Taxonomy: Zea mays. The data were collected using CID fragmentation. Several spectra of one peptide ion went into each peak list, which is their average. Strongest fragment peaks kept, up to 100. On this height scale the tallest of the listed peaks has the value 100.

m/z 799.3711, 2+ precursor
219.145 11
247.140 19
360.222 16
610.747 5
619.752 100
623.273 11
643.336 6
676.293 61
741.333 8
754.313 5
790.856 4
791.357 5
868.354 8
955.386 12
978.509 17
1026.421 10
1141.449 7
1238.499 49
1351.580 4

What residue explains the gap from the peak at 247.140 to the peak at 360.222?
They sit 113.082 apart, and that matches leucine or isoleucine (L/I) (residue mass 113.084).

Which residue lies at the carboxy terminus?
The residue is arginine (R).

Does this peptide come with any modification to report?
Nope.

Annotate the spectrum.
m/z 623.273: y(5)
m/z 754.313: y(6) +M
m/z 868.354: y(7) +N
m/z 955.386: y(8) +S
m/z 1026.421: y(9) +A
m/z 1141.449: y(10) +D
m/z 1238.499: y(11) +P
m/z 619.752: y(11)(2+)
m/z 1351.580: y(12) +L
m/z 676.293: y(12)(2+)
m/z 247.140: b(2) +FV
m/z 360.222: b(3) +L
m/z 643.336: b(6) +PDA
m/z 610.747: y(11)-18(2+)
m/z 219.145: a(2)

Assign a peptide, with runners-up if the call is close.
1. FVLPDASNMSEMTR, secure, 99%